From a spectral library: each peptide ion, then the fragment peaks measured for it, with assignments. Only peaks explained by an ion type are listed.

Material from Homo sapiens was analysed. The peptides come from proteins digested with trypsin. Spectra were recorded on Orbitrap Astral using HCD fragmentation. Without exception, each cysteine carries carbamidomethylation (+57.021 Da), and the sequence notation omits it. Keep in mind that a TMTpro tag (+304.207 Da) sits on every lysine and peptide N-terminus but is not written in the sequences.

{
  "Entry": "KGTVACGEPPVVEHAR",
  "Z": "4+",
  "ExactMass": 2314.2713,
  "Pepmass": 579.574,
  "peakList": [[175.119, 14, "y1"], [347.102, 11, "int CGE"], [383.212, 21, "y3"], [404.224, 37, "y7++"], [443.748, 11, "y8-H2O++"], [448.295, 15, "b3++"], [452.752, 100, "y8++"], [497.834, 26, "b4++"], [512.256, 19, "y4"], [533.352, 40, "b5++"], [604.367, 25, "b6-H2O++"], [611.325, 37, "y5"], [613.356, 21, "b6++"], [641.870, 47, "b7++"], [706.403, 51, "b8++"], [710.395, 18, "y6"], [807.441, 74, "y7"], [904.496, 40, "y8"]]
}
Certainty: 99%

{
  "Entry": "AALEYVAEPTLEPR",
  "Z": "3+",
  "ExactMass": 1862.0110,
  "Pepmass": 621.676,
  "peakList": [[136.076, 100, "immonium Y"], [171.114, 12, "int VA"], [175.119, 9, "y1"], [255.145, 9, "y2-NH3"], [272.171, 33, "y2"], [356.700, 16, "y6++"], [376.253, 10, "b1"], [401.214, 9, "y3"], [441.231, 15, "int EPTL"], [447.292, 23, "b2"], [514.296, 12, "y4"], [560.371, 22, "b3"], [689.414, 91, "b4"], [712.399, 62, "y6"], [824.485, 15, "a5"], [841.436, 6, "y7"], [852.481, 30, "b5"], [912.473, 44, "y8"]]
}
Certainty: 99%

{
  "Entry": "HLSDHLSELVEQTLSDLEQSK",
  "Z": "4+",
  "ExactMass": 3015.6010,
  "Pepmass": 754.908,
  "peakList": [[110.071, 29, "immonium H"], [226.164, 18, "y1++"], [305.214, 28, "whole tag"], [324.703, 20, "y3-H2O++"], [451.318, 100, "y1"], [504.280, 28, "b6++"], [538.350, 47, "y2"], [603.316, 58, "b8-H2O++"], [612.316, 56, "b8++"], [649.384, 22, "y3-NH3"], [666.409, 74, "y3"], [668.860, 83, "b9++"], [757.408, 21, "b4"], [782.917, 52, "b11++"], [795.456, 35, "y4"], [827.087, 20, "b19+++"], [856.107, 25, "b20+++"], [888.461, 46, "b13-H2O++"], [1055.038, 25, "b16++"], [1205.635, 19, "b8-H2O"]]
}
Certainty: 99%

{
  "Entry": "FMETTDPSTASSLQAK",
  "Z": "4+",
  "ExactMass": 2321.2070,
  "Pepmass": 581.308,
  "peakList": [[157.097, 14, "int PS-CO"], [167.081, 19, "int PS-H2O"], [185.092, 21, "int PS"], [213.087, 9, "int DP"], [242.150, 11, "int LQ"], [261.089, 9, "int ME"], [300.120, 8, "int DPS"], [305.216, 13, "whole tag"], [451.319, 80, "y1"], [452.285, 58, "b1"], [522.357, 100, "y2"], [555.324, 11, "y8++"], [583.323, 60, "b2"], [633.387, 14, "y3-NH3"], [647.368, 21, "y10++"], [650.417, 30, "y3"], [684.370, 13, "a3"], [712.367, 60, "b3"], [813.414, 8, "b4"], [1011.474, 16, "b6-H2O"], [1029.485, 22, "b6"]]
}
Certainty: 99%

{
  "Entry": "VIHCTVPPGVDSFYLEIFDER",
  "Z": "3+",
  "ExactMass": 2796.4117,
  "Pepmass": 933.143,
  "peakList": [[110.071, 88, "immonium H"], [120.080, 30, "immonium F"], [136.076, 14, "immonium Y"], [155.081, 23, "int PG"], [175.119, 54, "y1"], [304.160, 100, "y2"], [305.213, 12, "whole tag"], [327.715, 66, "b3++"], [369.174, 13, "int PGVD"], [376.285, 14, "a1"], [404.283, 67, "b1"], [449.247, 51, "b5-H2O++"], [458.251, 15, "b5++"], [458.753, 15, "b5++ isotope"], [466.227, 18, "int PPGVD"], [498.782, 20, "b6-H2O++"], [517.367, 99, "b2"], [654.425, 47, "b3"], [774.918, 11, "b12-H2O++"], [814.448, 16, "b4"], [897.496, 19, "b5-H2O"], [921.460, 14, "y7"], [996.561, 19, "b6-H2O"], [1014.575, 18, "b6"], [1318.629, 40, "y10"], [1433.670, 27, "y11"], [1686.800, 21, "y14"], [1783.866, 18, "y15"]]
}
Certainty: 99%

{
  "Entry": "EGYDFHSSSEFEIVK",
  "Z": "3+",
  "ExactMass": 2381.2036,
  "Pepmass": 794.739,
  "peakList": [[110.070, 84, "immonium H"], [243.132, 22, "int EI"], [277.117, 15, "int EF"], [285.135, 17, "int FH"], [305.213, 15, "whole tag"], [406.260, 9, "a1"], [451.320, 100, "y1"], [491.275, 26, "b2"], [527.248, 59, "b6++"], [550.384, 64, "y2"], [570.762, 22, "b7++"], [605.280, 16, "b8-H2O++"], [614.282, 10, "b8++"], [648.791, 83, "b9-H2O++"], [657.795, 23, "b9++"], [663.469, 18, "y3"], [713.308, 19, "b10-H2O++"], [722.318, 63, "b10++"], [769.365, 87, "b4"], [851.363, 26, "b12-H2O++"], [916.440, 65, "b5"], [939.591, 12, "y5"], [966.449, 11, "b14++"], [1311.705, 11, "y9-H2O"]]
}
Certainty: 99%